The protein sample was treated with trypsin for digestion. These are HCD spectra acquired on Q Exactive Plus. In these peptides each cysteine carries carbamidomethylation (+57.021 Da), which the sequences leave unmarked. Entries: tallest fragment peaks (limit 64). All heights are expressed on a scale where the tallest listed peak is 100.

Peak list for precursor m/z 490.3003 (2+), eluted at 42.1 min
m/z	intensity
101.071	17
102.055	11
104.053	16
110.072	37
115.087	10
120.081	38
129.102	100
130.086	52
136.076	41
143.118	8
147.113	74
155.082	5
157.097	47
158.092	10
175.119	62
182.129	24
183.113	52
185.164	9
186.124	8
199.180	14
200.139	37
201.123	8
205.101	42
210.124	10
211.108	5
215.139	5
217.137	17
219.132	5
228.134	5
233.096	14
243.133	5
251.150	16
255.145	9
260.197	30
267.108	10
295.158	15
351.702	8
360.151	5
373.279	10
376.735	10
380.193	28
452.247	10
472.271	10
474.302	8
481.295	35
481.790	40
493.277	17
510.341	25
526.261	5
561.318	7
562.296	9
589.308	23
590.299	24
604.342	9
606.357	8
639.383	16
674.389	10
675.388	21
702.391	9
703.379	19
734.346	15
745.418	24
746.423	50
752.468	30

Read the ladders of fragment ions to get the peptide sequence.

Precursor (2+) at m/z 490.3003: neutral mass 978.586 Da.

y series, C-terminal residue first, counted from water plus a proton (19.018):
y1 147.113: +128.095 = K
y2 260.197: +113.084 = L/I
y3 373.279: +113.082 = L/I
y4 510.341: +137.062 = H
y5 639.383: +129.042 = E
y6 752.468: +113.085 = L/I
The gap from the last y ion to the whole peptide (MH+) is 227.13, which corresponds to possibly A + R, or L/I + N, or Q + V

Result: <227.13>LEHLLK, incomplete where a mass is shown. Leu and Ile weigh the same, so both are written L.

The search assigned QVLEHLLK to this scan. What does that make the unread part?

Gap 227.13 -> QV (227.127)
The peptide's calculated mass is 978.586 Da.

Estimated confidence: 99%
Peak identities: y1 = 147.113, y2 = 260.197, y3 = 373.279, y4 = 510.341, y5 = 639.383, y6 = 752.468, y6(2+) = 376.735, b2 = 228.134, y1-18 = 129.102, y1-17 = 130.086, b2-18 = 210.124, b2-17 = 211.108, b4-18 = 452.247, b5-18 = 589.308, b5-17 = 590.299, b5-18(2+) = 295.158, b6-18 = 702.391, b6-17 = 703.379, b6-18(2+) = 351.702, a1 = 101.071, a2 = 200.139, precursor-18(2+) = 481.295, precursor-17(2+) = 481.790, internal LEH = 380.193, internal LEHL = 493.277, Imm-E = 102.055, Imm-H = 110.072